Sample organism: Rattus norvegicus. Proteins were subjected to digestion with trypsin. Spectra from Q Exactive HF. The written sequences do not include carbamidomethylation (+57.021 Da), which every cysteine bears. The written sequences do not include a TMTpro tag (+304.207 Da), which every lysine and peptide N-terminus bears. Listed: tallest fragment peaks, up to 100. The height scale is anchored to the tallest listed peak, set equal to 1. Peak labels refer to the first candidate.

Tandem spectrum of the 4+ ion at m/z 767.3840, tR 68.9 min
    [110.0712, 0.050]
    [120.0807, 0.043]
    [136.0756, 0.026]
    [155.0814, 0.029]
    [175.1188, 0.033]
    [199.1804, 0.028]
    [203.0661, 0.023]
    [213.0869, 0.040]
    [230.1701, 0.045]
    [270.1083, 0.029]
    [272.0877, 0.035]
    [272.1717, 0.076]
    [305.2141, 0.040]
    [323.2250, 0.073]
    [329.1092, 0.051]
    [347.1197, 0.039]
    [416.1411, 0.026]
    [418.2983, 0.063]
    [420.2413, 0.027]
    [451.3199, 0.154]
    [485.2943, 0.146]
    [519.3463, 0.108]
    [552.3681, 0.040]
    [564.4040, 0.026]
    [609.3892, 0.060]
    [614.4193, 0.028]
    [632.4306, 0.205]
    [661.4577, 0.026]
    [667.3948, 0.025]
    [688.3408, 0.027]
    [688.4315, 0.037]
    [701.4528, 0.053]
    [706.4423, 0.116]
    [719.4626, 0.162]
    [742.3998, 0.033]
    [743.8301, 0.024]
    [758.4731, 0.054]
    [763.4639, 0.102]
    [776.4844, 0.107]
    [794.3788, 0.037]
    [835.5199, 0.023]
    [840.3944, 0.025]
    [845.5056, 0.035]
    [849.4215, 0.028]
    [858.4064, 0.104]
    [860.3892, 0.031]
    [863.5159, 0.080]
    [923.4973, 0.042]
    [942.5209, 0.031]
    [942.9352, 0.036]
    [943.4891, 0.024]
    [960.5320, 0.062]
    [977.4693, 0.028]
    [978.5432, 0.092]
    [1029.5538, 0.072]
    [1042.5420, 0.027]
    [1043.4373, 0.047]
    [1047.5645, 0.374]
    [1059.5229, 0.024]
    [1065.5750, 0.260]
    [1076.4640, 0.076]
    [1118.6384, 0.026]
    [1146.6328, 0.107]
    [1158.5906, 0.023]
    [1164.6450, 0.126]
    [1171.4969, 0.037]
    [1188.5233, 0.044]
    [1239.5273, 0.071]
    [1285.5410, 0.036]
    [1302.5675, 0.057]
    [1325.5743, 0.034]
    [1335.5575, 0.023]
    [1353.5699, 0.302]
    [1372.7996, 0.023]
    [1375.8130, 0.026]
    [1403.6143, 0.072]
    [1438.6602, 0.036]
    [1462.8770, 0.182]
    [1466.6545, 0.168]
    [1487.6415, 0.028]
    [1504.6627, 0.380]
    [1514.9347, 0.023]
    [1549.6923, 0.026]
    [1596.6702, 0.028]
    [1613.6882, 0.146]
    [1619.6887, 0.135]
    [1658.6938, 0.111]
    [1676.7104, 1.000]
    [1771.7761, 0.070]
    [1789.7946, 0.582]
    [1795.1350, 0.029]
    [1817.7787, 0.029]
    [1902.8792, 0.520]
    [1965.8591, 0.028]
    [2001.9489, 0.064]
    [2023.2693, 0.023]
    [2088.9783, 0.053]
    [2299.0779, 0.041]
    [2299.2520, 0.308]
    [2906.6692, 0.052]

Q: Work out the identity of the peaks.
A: 175.12 y_1, 203.07 internal-SD, 272.17 y_2, 305.21 whole tag, 347.12 internal-SGSD, 418.30 b_1, 485.29 y_4, 519.35 b_2, 614.42 b_3-H2O, 632.43 b_3, 701.45 b_4-H2O, 719.46 b_4, 743.83 y_14-H2O^2, 758.47 b_5-H2O, 776.48 b_5, 835.52 a_6, 840.39 y_7-H2O, 845.51 b_6-H2O, 858.41 y_7, 863.52 b_6, 942.94 y_18-H2O^2, 960.53 b_7-H2O, 978.54 b_7, 1043.44 y_9-NH3, 1047.56 b_8-H2O, 1065.58 b_8, 1146.63 b_9-H2O, 1164.65 b_9, 1171.50 y_11-NH3, 1188.52 y_11, 1285.54 y_12-NH3, 1302.57 y_12, 1372.80 b_11-H2O, 1403.61 y_13, 1487.64 y_14-NH3, 1504.66 y_14, 1619.69 y_15, 1658.69 y_16-H2O, 1676.71 y_16, 1771.78 y_17-H2O, 1789.79 y_17, 1902.88 y_18, 2001.95 y_19, 2088.98 y_20

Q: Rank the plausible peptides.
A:
  LTLSGSDSVILGDTTNGASDEEDGRPR 0.99